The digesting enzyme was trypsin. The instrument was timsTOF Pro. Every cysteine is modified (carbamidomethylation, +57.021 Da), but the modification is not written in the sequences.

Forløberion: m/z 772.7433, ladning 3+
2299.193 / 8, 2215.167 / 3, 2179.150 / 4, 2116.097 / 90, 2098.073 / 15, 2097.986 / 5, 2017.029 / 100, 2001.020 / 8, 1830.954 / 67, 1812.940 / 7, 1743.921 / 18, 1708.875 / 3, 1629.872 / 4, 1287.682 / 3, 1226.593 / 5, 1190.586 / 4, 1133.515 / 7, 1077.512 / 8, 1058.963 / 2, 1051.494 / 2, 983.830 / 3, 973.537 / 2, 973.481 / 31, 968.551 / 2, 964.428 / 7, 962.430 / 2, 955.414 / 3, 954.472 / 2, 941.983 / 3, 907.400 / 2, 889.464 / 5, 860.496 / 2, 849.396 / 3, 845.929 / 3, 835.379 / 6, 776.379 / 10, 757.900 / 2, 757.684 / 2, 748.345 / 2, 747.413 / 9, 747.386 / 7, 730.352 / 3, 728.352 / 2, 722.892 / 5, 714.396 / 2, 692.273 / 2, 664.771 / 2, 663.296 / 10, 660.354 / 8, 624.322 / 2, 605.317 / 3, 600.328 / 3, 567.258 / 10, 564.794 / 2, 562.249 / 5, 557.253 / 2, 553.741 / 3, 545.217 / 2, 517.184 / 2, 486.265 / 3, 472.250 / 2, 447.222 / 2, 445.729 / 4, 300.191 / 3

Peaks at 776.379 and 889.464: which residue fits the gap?
The difference is 113.085, which corresponds to leucine or isoleucine (L/I), residue mass 113.084.

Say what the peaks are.
y4 447.222
y5 562.249
y6 663.296
y7 776.379
y8 889.464
y12 1287.682
y15 1629.872
y16 1743.921
y17 1830.954
y18 2017.029
y19 2116.097
y20 2215.167
b3 300.191
b4 486.265
b13++ 714.396
y5-NH3 545.217
y17-H2O 1812.940
y19-H2O 2098.073
b11-H2O++ 605.317

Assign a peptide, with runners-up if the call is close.
1) TVVWSNSVRPTSLILTDEGNK 99%

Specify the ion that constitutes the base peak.
That's y18 at m/z 2017.029, in other words the last 18 residues (WSNSVRPTSLILTDEGNK), charge 1+.

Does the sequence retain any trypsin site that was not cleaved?
Zero.

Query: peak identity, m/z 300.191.
m/z 300.191 corresponds to b3, i.e. the first 3 residues (TVV), charge 1+.

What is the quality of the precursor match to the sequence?
The expected m/z is 772.7447, making the error -1.7 ppm.